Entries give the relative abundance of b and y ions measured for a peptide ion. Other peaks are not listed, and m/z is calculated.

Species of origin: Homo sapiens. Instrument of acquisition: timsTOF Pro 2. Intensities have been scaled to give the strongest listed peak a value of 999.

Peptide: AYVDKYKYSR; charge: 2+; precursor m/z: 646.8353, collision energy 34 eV
235.108 596 b(2)
553.309 741 y(4)
716.373 951 y(5)
844.468 999 y(6)
959.495 806 y(7)
1058.563 612 y(8)
1221.626 532 y(9)

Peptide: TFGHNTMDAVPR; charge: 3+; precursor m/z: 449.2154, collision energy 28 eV
175.119 456 y(1)
272.172 621 y(2)
371.240 427 y(3)
442.277 786 y(4)
443.204 562 b(4)
520.751 107 y(9)^2
557.247 388 b(5)
557.304 999 y(5)
658.294 398 b(6)
688.345 485 y(6)
789.392 252 y(7)
903.435 301 y(8)

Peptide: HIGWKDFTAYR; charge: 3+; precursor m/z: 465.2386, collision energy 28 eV
251.150 321 b(2)
308.172 375 b(3)
338.182 205 y(2)
369.190 963 b(6)^2
409.219 223 y(3)
450.732 455 y(7)^2
493.248 89 b(8)^2
494.251 107 b(4)
510.267 999 y(4)
543.772 446 y(8)^2
628.825 553 y(10)^2
657.336 731 y(5)
737.373 89 b(6)
772.362 473 y(6)
1086.537 89 y(8)

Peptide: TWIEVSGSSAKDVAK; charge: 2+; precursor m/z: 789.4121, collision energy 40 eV
288.134 530 b(2)
401.218 224 b(3)
530.261 489 b(4)
862.463 999 y(9)
949.495 204 y(10)
1048.563 510 y(11)
1177.606 795 y(12)
1261.606 918 b(12)
1290.690 204 y(13)

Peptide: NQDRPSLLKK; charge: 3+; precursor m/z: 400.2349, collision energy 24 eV
251.192 419 y(4)^2
275.208 999 y(2)
388.292 629 y(3)
421.285 481 y(7)^2
478.798 777 y(8)^2
501.376 173 y(4)
542.827 136 y(9)^2
588.408 666 y(5)
685.461 136 y(6)

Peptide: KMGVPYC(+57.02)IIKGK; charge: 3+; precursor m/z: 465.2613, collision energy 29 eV
317.164 139 b(3)
332.229 911 y(3)
416.233 607 b(4)
445.313 696 y(4)
513.285 999 b(5)
558.397 696 y(5)
676.349 443 b(6)
718.428 607 y(6)
836.379 936 b(7)
881.491 885 y(7)
978.544 683 y(8)

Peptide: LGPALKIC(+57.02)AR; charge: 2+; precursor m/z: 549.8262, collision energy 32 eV
268.166 830 b(3)
519.271 999 y(4)
647.366 880 y(5)
760.450 508 y(6)
831.487 203 y(7)
928.540 423 y(8)

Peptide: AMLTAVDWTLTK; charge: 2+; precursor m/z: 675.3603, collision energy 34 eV
248.160 905 y(2)
361.245 468 y(3)
462.292 921 y(4)
488.254 999 b(5)
587.322 671 b(6)
648.372 156 y(5)
763.398 375 y(6)
862.467 343 y(7)
933.504 999 y(8)
989.476 437 b(9)
1034.552 640 y(9)
1102.560 156 b(10)
1147.636 359 y(10)

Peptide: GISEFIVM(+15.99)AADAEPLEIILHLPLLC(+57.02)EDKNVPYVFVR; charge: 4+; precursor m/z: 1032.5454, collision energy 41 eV
534.256 159 b(5)
647.340 824 b(6)
746.408 159 b(7)
780.440 698 y(6)
964.481 999 b(9)
981.529 460 y(16)^2
993.552 476 y(8)
1035.518 619 b(10)
1050.059 777 y(17)^2
1106.601 174 y(18)^2
1150.545 507 b(11)
1188.630 809 b(22)^2
1389.275 159 y(23)^2
1453.796 476 y(24)^2
1546.828 159 y(26)^2

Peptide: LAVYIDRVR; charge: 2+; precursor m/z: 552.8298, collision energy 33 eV
185.128 117 b(2)
274.187 155 y(2)
284.197 398 b(3)
430.288 999 y(3)
447.260 412 b(4)
545.315 316 y(4)
560.344 96 b(5)
658.399 309 y(5)
675.371 34 b(6)
821.463 254 y(6)
831.472 41 b(7)
920.531 134 y(7)
930.541 89 b(8)
991.568 72 y(8)

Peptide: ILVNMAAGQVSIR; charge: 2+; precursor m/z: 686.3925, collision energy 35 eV
288.203 460 y(2)
326.244 599 b(3)
375.235 999 y(3)
440.287 490 b(4)
474.303 120 y(4)
571.327 230 b(5)
602.362 310 y(5)
642.364 100 b(6)
659.383 150 y(6)
730.421 609 y(7)
770.423 220 b(8)
801.458 779 y(8)
932.498 450 y(9)
997.550 100 b(10)
1046.541 689 y(10)
1145.609 330 y(11)
1258.694 110 y(12)